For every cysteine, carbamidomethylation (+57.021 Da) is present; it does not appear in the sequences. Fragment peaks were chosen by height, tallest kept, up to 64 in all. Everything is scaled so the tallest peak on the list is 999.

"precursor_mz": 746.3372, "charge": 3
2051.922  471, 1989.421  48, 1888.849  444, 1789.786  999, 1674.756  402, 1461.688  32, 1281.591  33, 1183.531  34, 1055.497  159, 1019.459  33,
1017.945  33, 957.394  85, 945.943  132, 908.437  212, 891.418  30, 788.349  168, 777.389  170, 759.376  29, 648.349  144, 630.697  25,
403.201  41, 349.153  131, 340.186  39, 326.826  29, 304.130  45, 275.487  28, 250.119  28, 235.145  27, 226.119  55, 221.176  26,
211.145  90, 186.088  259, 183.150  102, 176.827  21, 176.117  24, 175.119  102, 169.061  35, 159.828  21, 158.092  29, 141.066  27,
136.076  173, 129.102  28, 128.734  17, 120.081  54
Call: ANYVDVSGEPQFMETMQLR, carrying a sodium ion in place of a proton (+21.982 Da) at an undetermined site [0.90]
Source protein: Saccharopine dehydrogenase-like oxidoreductase (LOC113496382, A0A7E5VSQ4)
Measured neutral mass: 2235.990 Da
Peak labels:
- immonium F, 120.081
- immonium Y, 136.076
- a2, 158.092
- b2-NH3, 169.061
- y1, 175.119
- b2, 186.088
- internal-PQ, 226.119
- b3, 349.153
- y5, 648.349
- y6-H2O, 759.376
- y6, 777.389
- y13(2+), 788.349
- y7, 908.437
- b9, 957.394
- y17-NH3(2+), 1017.945
- y8, 1055.497
- y14, 1674.756
- y15, 1789.786
- y16, 1888.849
- y17, 2051.922

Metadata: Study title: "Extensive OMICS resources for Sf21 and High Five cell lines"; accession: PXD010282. Organisms in this study: Spodoptera frugiperda and Trichoplusia ni. The peptides come from proteins digested with trypsin. Fragment peaks have been charge-reduced to 1+ wherever their charge could be determined.